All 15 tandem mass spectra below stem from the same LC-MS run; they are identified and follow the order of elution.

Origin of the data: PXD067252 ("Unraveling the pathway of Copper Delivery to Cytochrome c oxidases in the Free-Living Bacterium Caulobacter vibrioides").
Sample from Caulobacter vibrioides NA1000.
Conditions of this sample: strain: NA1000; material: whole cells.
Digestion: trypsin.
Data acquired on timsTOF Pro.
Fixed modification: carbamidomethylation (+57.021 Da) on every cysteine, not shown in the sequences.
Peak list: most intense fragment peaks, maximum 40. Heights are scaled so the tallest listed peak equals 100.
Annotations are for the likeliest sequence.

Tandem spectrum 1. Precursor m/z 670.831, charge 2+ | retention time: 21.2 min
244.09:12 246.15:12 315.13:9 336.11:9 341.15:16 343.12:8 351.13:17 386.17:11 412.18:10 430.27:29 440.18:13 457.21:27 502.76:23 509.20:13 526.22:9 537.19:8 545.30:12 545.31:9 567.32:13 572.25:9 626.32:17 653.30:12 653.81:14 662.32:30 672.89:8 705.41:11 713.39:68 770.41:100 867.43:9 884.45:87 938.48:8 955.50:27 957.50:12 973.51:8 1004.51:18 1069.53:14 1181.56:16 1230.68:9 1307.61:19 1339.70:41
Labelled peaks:
y8 770.41
y9 884.45
y7 713.39
precursor-NH3²⁺ 662.32
y4 430.27
y10 955.50
b5 457.21
y13-H2O²⁺ 626.32
y12-NH3 1181.56
y11 1069.53
b5-NH3 440.18
int EN 244.09
y5 545.30
b4 386.17
y9-NH3 867.43
int AEN 315.13
y10-NH3 938.48
Best hit: AAENANGPADAIAR
P(correct): 99%

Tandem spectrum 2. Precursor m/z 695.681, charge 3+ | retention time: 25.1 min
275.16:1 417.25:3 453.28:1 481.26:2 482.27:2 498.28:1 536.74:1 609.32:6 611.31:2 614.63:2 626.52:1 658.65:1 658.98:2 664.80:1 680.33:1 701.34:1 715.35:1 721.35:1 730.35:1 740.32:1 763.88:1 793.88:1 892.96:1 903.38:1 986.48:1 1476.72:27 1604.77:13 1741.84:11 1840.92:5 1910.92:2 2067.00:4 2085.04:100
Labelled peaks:
precursor 2085.04
y14 1476.72
y15 1604.77
y16 1741.84
b5 609.32
y17 1840.92
y3 417.25
b18 1910.92
b4 481.26
y18²⁺ 986.48
y14-NH3²⁺ 730.35
y15-H2O²⁺ 793.88
Best hit: IMVHQPSGGFRGQASDIER
P(correct): 90%

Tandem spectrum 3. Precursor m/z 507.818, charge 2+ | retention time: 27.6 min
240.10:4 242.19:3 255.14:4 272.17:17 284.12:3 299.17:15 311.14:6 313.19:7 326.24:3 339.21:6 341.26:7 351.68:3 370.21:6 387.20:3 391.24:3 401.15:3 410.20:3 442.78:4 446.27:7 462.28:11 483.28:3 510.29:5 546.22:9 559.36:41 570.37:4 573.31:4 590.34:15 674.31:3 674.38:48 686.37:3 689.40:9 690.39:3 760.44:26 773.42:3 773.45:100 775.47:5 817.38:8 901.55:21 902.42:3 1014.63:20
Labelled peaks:
y7 773.45
y6 674.38
y5 559.36
y8 901.55
precursor 1014.63
b3 341.26
y4 446.27
b2 242.19
Best hit: LKVDIVTAR
P(correct): 98%

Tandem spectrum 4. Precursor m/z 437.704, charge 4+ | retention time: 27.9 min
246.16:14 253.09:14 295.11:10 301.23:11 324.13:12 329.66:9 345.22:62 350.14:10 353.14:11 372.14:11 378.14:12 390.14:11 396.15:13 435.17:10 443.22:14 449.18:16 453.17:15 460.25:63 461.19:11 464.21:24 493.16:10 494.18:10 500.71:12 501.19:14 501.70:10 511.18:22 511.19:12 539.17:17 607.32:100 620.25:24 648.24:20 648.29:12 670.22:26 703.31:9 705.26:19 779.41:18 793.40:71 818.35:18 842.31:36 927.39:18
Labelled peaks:
y5 607.32
y6 793.40
y4 460.25
y3 345.22
int EEHD 511.18
int WFD 449.18
y2 246.16
y4-NH3 443.22
int HEE 396.15
int GHE 324.13
int HEE-H2O 378.14
b6 703.31
Best hit: IGHEEHDHWFDVAR
P(correct): 99%

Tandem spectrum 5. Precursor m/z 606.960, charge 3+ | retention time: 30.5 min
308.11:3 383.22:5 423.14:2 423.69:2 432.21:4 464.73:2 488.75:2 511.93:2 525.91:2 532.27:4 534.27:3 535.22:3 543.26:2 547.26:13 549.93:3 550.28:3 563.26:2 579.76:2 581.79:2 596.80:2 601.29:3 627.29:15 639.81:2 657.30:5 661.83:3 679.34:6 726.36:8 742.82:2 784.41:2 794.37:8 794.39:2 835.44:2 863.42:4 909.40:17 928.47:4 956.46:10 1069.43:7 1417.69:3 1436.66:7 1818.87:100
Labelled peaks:
precursor 1818.87
y5 627.29
b9²⁺ 547.26
b8 956.46
y6 726.36
b12 1436.66
y3 383.22
b6 657.30
y7²⁺ 432.21
a8 928.47
y7 863.42
precursor-NH3³⁺ 601.29
b10²⁺ 596.80
y8²⁺ 488.75
y9²⁺ 581.79
y7-NH3²⁺ 423.69
Best hit: GDNVRDWLHVEDHAR
P(correct): 90%

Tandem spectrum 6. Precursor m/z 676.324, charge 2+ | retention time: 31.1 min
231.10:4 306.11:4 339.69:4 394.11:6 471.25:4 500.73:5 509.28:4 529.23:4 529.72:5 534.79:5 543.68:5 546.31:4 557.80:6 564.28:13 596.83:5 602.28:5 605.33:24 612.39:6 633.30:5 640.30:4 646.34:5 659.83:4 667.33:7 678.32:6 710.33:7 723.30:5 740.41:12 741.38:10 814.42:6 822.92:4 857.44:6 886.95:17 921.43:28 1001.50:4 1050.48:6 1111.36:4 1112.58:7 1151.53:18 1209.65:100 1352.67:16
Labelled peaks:
y7 921.43
y9 1151.53
y4 564.28
precursor-H2O²⁺ 667.33
y7-CH4SO 857.44
y8 1050.48
Best hit: TVTEDEIEM[+15.9949]LR
P(correct): 90%

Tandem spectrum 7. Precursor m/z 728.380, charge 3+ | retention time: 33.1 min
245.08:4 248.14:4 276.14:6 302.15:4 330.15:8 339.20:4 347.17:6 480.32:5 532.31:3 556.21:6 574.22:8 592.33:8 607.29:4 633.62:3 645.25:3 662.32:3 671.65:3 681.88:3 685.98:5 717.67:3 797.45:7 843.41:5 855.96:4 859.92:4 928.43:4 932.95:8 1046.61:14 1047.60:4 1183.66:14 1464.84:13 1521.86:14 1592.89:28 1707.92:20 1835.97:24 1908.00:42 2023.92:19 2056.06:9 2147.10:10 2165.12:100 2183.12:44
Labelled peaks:
precursor 2183.12
y18 1908.00
y15 1592.89
y16 1707.92
y9 1046.61
y10 1183.66
y14 1521.86
y13 1464.84
b3-NH3 330.15
y10²⁺ 592.33
b5-NH3 574.22
b3 347.17
b2 276.14
a2 248.14
b6-NH3 645.25
Best hit: QFAEDAGPLAHPVRPSSYLK
P(correct): 90%

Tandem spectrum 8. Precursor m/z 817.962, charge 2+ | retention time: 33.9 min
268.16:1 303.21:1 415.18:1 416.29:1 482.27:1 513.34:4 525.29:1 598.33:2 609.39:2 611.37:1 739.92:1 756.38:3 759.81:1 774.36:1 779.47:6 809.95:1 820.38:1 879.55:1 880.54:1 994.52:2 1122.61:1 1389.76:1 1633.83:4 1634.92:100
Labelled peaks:
y5 513.34
b6 598.33
b10 994.52
y16²⁺ 739.92
b15 1389.76
y4 416.29
b12 1122.61
y3 303.21
Best hit: RALGEAGPLEGAPLGVK
P(correct): 90%

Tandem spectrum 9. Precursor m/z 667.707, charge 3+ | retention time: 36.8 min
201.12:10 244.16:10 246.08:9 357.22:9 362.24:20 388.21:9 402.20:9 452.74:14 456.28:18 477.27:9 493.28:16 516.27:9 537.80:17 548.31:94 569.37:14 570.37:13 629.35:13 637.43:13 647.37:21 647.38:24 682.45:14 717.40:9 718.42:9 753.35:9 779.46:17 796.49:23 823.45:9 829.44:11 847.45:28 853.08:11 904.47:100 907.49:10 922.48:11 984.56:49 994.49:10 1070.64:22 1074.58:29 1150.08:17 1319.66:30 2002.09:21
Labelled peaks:
y9 904.47
y5 548.31
b9 984.56
y13 1319.66
y11 1074.58
y8 847.45
b7 796.49
y6 647.37
y3 362.24
int DKIV 456.28
b7-NH3 779.46
y11²⁺ 537.80
b6 682.45
b5 569.37
y9²⁺ 452.74
y8-H2O 829.44
a2 201.12
b3 357.22
y4 477.27
y7 718.42
int ADSK 402.20
Best hit: LDKIVLNMGIGEAVADSKK
P(correct): 98%

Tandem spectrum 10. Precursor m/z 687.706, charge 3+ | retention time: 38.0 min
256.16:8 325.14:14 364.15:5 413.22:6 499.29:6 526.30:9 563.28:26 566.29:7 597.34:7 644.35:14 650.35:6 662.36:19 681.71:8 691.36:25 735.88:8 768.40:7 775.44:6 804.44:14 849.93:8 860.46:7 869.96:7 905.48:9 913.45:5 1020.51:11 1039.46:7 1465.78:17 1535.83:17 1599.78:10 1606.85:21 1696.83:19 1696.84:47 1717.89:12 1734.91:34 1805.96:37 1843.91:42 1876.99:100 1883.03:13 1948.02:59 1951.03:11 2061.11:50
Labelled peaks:
y18 1876.99
y19 1948.02
precursor 2061.11
y17 1805.96
y16 1734.91
y5 563.28
y15 1606.85
y6 662.36
y14 1535.83
y6-H2O 644.35
y16-NH3 1717.89
b6 526.30
b3 256.16
precursor-H2O³⁺ 681.71
y14²⁺ 768.40
b7 597.34
y5-CH4SO 499.29
y7 775.44
Best hit: IAAAQAAGLFKDEIVPM[+15.9949]ATK
P(correct): 99%
Likely also present: TDFPMGNHQDLIDSITQK/3 at m/z 687.33, with b3 364.15, y14 1599.78, y15 1696.84, y16 1843.91

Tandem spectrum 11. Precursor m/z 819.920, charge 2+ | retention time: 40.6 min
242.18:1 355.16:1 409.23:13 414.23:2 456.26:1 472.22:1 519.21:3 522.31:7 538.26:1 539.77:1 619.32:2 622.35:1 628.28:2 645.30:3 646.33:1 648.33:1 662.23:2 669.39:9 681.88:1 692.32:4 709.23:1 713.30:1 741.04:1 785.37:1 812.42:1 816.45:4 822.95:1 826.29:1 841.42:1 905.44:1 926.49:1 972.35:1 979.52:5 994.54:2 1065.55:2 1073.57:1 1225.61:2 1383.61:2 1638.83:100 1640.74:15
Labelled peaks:
precursor 1638.83
b6 645.30
y8 994.54
y9 1065.55
b4 414.23
b6-NH3 628.28
y10 1225.61
b8 841.42
b2 242.18
y4 538.26
Best hit: KLGDCAPVFLDFTR
P(correct): 90%

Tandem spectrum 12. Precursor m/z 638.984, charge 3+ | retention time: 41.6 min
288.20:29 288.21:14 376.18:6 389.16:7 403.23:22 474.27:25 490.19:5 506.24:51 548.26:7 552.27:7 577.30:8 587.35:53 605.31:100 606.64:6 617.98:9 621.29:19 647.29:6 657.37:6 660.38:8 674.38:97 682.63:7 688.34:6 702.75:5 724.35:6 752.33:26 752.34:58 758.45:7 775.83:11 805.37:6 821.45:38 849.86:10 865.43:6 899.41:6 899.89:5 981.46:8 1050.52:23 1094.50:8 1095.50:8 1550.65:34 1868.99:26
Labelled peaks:
b6 605.31
y6 674.38
b7 752.34
y5 587.35
b5 506.24
y7 821.45
y2 288.20
y4 474.27
y9 1050.52
y3 403.23
b11²⁺ 621.29
b10 iso1 1095.50
b10 1094.50
b4-H2O 389.16
b15-H2O²⁺ 805.37
b7-CH4SO 688.34
a7 724.35
b8 865.43
int M[+15.9949]LDN 490.19
Best hit: HGPDVVM[+15.9949]LDNFSLADLR
P(correct): 99%

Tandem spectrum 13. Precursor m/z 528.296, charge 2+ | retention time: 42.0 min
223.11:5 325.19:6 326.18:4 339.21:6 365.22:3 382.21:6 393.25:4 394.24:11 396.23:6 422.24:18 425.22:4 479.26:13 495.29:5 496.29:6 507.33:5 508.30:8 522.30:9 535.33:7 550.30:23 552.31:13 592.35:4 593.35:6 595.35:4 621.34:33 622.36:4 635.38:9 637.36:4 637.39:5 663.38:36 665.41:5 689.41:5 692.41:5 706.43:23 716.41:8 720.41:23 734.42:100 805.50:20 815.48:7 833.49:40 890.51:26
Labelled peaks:
b8 890.51
y7 805.50
y7-H2O²⁺ 394.24
y5 593.35
a2 223.11
y6 692.41
Best hit: YSIVLRGTF
P(correct): 90%

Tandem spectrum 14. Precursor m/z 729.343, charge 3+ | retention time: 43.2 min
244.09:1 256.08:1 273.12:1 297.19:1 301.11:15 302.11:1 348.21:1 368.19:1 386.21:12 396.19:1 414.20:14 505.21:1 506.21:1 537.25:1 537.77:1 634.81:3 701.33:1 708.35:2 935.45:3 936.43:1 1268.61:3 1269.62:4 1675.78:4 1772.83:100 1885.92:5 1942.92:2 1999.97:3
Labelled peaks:
y14 1772.83
b4 301.11
b5 414.20
a5 386.21
y15 1885.92
y13 1675.78
y10 iso1 1269.62
y7 935.45
y17 1999.97
y10²⁺ 634.81
y10 1268.61
y16 1942.92
y11²⁺ 708.35
b3 244.09
b5-H2O 396.19
int PMEF 505.21
int HPI 348.21
Best hit: DAGGIPMEFPVHPIFENCR
P(correct): 90%

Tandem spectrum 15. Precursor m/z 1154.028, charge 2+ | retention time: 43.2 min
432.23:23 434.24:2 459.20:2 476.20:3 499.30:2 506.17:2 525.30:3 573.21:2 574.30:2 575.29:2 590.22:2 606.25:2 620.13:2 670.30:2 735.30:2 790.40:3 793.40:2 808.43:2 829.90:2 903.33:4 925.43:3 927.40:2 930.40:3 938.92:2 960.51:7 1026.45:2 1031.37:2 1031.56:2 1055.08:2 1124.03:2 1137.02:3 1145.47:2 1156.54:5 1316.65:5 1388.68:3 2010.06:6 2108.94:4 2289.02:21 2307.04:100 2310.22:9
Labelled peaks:
precursor 2307.04
y4 432.23
y10 960.51
y14 1316.65
b8-NH3 903.33
y8 790.40
b4 459.20
b11 1145.47
b9-CH4SO 927.40
b6-CH4SO 670.30
Best hit: QAQMM[+15.9949]QDAAGPMAGLMGGLPGMK
P(correct): 85%
Alternatives: QAQM[+15.9949]MQDAAGPMAGLMGGLPGMK 5%